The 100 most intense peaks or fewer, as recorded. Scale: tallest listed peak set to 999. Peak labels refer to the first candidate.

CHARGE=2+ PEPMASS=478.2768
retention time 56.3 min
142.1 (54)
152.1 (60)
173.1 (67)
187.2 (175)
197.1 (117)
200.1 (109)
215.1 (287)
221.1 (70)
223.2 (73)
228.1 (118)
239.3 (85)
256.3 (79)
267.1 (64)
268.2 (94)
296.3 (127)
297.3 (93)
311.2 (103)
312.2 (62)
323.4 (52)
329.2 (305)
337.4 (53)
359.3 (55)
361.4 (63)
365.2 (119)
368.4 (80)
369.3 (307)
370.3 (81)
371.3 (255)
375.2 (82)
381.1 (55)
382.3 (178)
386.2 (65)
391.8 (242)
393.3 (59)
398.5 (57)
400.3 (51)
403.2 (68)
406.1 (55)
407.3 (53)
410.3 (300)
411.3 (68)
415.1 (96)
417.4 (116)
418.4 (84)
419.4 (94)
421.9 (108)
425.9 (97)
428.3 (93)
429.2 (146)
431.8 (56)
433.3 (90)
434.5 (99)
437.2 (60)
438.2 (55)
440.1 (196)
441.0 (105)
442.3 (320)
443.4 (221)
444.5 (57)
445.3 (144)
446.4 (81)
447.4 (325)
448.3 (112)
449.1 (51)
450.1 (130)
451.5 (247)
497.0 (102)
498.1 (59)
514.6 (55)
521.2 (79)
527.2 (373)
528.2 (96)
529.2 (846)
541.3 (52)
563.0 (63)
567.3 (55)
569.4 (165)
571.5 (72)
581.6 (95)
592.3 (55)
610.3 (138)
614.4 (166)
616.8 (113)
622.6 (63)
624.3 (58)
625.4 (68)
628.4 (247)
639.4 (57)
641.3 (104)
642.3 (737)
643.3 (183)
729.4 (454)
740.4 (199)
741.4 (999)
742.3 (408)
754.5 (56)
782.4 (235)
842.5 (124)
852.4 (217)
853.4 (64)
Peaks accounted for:
  187.2 a2
  197.1 b2-H2O
  215.1 b2
  256.3 y2
  369.3 y3
  370.3 y3 iso1
  371.3 y7²⁺
  421.9 y8²⁺
  429.2 b4
  440.1 y4
  527.2 y5
  528.2 y5 iso1
  624.3 y6-H2O
  642.3 y6
  643.3 y6 iso1
  741.4 y7
  742.3 y7 iso1
  842.5 y8
Assignment: LTVDSAIAR[+10.0083]
Estimated probability: 99%
Modifications: a heavy SILAC label on R9; Theoretical neutral mass: 954.5374 Da; Precursor error: +1.8 ppm; Matched intensity: 32%; Bonds covered: 7 of 8; Protein: Desmoplakin (DSP, P15924); Observed mass: 954.539 Da

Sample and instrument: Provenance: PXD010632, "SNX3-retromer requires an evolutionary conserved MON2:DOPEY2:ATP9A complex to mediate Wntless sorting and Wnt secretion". Sample organism: Homo sapiens. SILAC-labelled (light/medium/heavy) RPE-1 cells lysed in NP40 buffer; GFP nanotrap immunoisolation; pooled beads eluted in LDS buffer; SDS-PAGE separation; LC-MS/MS on LTQ Orbitrap Velos. The sample: strain: RPE-1; material: cell lysate; extract: GFP nanotrap immunoprecipitation; silac channels: GFP (light), GFP-SNX3 (medium), GFP-SNX12 (heavy). The digest was prepared with trypsin. The peptide ions were fragmented by CID; the mass spectrometer was LTQ Orbitrap Velos. The fragment scans are low resolution (about ±0.5 m/z).